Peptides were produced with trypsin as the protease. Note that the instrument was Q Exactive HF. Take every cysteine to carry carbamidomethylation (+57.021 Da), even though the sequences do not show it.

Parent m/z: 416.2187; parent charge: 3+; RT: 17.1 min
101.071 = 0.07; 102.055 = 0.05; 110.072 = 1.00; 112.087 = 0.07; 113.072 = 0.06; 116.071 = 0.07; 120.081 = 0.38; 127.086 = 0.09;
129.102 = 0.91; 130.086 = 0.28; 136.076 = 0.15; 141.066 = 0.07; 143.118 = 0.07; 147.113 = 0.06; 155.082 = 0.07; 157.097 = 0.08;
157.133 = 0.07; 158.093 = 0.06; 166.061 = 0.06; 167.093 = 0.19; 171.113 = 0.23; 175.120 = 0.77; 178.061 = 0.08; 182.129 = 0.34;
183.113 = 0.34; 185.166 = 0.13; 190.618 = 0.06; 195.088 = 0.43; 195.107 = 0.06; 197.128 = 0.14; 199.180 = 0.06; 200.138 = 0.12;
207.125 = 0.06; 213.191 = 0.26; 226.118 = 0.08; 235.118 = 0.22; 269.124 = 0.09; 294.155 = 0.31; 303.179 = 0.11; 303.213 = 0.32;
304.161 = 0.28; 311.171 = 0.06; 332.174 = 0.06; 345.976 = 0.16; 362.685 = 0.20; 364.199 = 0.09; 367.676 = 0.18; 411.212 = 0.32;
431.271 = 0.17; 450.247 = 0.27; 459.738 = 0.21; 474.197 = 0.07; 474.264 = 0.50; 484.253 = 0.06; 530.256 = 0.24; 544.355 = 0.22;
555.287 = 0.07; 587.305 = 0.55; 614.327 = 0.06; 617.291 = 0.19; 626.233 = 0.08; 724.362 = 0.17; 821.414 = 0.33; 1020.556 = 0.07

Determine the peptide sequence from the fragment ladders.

The precursor at m/z 416.2187 with charge 3+ has a neutral mass of 1245.634 Da.

Take water plus a proton (19.018) as the start and read the y series from the C-terminus:
y1 175.120: +156.102 = R
y2 303.179: +128.059 = Q
y3 450.247: +147.068 = F
y4 587.305: +137.058 = H
y5 724.362: +137.057 = H
y6 821.414: +97.052 = P
Mass difference, last y ion to MH+: 425.23 = a gap, left open

Putting the steps together: [425.23 Da]PHHFQR. This is not a full sequence.

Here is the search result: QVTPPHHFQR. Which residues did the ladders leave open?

The gap of 425.23 is QVTP, calculated 425.227.
The peptide's calculated mass is 1245.637 Da.

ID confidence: 99%
Interpreted peaks: 101.071 -> a1, 110.072 -> imm. H, 112.087 -> imm. R-NH3, 120.081 -> imm. F, 158.093 -> y1-NH3, 175.120 -> y1, 200.138 -> a2, 294.155 -> y4^2, 303.179 -> y2, 311.171 -> b3-H2O, 332.174 -> int PPH, 362.685 -> y5^2, 411.212 -> y6^2, 450.247 -> y3, 459.738 -> y7^2, 587.305 -> y4, 724.362 -> y5, 821.414 -> y6